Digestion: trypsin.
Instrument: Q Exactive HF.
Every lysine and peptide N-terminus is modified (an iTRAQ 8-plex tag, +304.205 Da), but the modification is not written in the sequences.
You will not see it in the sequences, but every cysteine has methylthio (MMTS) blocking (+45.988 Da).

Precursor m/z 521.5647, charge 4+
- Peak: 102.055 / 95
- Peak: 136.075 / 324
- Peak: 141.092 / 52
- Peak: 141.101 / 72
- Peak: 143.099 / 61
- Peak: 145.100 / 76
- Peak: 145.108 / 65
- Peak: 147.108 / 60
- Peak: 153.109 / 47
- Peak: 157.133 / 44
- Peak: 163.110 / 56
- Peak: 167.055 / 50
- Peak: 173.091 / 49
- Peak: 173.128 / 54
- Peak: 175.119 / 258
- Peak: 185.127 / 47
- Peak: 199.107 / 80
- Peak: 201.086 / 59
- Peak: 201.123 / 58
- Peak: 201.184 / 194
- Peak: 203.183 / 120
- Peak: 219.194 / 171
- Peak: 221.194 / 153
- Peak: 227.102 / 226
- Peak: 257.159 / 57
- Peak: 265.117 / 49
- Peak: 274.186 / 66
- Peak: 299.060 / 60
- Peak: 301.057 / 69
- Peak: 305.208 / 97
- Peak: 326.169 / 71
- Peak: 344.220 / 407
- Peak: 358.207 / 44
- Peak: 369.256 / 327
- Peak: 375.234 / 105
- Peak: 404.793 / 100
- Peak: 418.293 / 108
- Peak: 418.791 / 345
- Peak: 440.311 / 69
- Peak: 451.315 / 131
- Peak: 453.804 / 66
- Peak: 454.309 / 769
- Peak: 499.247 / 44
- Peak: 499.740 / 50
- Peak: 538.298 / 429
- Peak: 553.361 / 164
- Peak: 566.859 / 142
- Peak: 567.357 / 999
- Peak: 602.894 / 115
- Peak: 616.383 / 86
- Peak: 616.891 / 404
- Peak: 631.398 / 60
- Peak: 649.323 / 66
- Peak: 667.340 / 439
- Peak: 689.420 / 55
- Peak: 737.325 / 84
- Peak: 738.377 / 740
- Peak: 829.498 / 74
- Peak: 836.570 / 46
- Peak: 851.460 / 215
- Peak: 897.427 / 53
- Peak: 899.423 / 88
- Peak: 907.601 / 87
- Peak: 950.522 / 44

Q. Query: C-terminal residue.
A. The residue is arginine (R).

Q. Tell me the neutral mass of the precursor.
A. 2082.230 Da, the result of (m/z minus 1.00728) times 4.

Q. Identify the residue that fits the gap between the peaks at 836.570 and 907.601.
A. The two peaks differ by 71.031; this matches alanine (A), residue mass 71.037.

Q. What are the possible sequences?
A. KVAPEVIAEYTVR
Est. probability: 0.99

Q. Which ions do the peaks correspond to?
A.
102.055 immonium E
136.075 immonium Y
157.133 IA-CO internal
173.091 AE-CO internal
173.128 TV-CO internal
175.119 y1
185.127 IA internal
199.107 PE-CO internal
201.086 AE internal
201.123 TV internal
227.102 PE internal
257.159 y2-NH3
265.117 YT internal
274.186 y2
326.169 PEV internal
358.207 y3-NH3
369.256 b1^2
375.234 y3
418.791 b2^2
454.309 b3^2
538.298 y4
567.357 b5^2
616.891 b6^2
649.323 y5-H2O
667.340 y5
738.377 y6
836.570 b2
851.460 y7
907.601 b3
950.522 y8

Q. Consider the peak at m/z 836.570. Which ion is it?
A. The m/z 836.570 peak is b2, meaning the first 2 residues (KV), charge 1+.

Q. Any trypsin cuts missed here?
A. 1, after K1.

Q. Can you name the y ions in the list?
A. y1, y2, y3, y4, y5, y6, y7 and y8.

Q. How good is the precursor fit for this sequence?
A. Calculation gives m/z 521.5647, hence an error of -0.1 ppm.